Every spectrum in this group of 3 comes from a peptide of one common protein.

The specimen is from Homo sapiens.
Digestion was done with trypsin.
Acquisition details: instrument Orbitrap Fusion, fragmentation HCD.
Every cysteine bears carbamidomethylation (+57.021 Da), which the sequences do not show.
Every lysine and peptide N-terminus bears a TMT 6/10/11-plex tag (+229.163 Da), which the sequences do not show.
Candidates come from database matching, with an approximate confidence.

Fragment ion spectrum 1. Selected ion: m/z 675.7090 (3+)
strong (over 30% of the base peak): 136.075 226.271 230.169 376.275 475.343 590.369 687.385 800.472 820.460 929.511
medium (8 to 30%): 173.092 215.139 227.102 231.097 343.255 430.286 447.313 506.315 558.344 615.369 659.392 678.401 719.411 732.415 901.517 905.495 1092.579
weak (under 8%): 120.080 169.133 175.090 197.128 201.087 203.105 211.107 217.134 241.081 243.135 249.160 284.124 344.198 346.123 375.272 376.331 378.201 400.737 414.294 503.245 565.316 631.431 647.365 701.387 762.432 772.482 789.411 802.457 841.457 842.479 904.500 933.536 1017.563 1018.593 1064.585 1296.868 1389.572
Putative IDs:
1. LSQELEYLTEDVK, probability 99%
Marked peaks: y1 = 376.275 | y2 = 475.343 | y3 = 590.369 | y4 = 719.411 | y5 = 820.460 | y6 = 933.536 | b1 = 343.255 | b2 = 430.286 | b3 = 558.344 | b4 = 687.385 | b5 = 800.472 | b6 = 929.511 | b7 = 1092.579 | y11-H2O 2+ = 789.411 | a4 = 659.392 | a6 = 901.517 | a7 = 1064.585 | int. LT-H2O = 197.128 | int. LT = 215.139 | int. TE = 231.097 | int. EL = 243.135 | int. TED = 346.123 | int. YLT = 378.201 | Imm-Y = 136.075 | intact tag = 230.169

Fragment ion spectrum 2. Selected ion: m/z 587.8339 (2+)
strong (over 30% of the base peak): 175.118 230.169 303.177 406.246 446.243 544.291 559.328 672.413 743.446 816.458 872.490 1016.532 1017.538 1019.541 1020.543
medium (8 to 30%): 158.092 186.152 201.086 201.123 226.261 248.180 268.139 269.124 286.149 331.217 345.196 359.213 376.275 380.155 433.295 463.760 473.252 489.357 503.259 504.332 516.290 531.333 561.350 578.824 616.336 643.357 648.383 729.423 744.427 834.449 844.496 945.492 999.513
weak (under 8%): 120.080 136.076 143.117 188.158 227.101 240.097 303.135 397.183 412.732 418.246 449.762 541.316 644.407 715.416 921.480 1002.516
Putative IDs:
1. ESLLAEQR, probability 99%
Marked peaks: y1 = 175.118 | y2 = 303.177 | y4 = 503.259 | y5 = 616.336 | y6 = 729.423 | y7 = 816.458 | b1 = 359.213 | b2 = 446.243 | b3 = 559.328 | b4 = 672.413 | b5 = 743.446 | b6 = 872.490 | y1-NH3 = 158.092 | y2-NH3 = 286.149 | b3-H2O = 541.316 | a1 = 331.217 | a2 = 418.246 | a3 = 531.333 | a6 = 844.496 | precursor-H2O 2+ = 578.824 | int. AE = 201.086 | int. SL = 201.123 | intact tag = 230.169

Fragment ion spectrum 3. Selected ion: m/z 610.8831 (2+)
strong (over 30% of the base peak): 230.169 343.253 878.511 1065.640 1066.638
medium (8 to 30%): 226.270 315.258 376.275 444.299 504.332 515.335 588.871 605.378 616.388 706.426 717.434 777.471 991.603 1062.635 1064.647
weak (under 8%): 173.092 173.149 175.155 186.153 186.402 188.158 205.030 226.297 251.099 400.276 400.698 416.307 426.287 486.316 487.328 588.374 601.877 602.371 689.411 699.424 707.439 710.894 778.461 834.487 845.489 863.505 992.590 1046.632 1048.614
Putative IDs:
1. LTATTQK, probability 99%
Marked peaks: y1 = 376.275 | y2 = 504.332 | y3 = 605.378 | y4 = 706.426 | y5 = 777.471 | y6 = 878.511 | b1 = 343.253 | b2 = 444.299 | b3 = 515.335 | b4 = 616.388 | b5 = 717.434 | b6 = 845.489 | b2-H2O = 426.287 | b5-H2O = 699.424 | a1 = 315.258 | a2 = 416.307 | precursor-H2O 2+ = 601.877 | precursor-NH3 2+ = 602.371 | int. TA = 173.092 | intact tag = 230.169

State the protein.
Nucleoprotein TPR (TPR, P12270).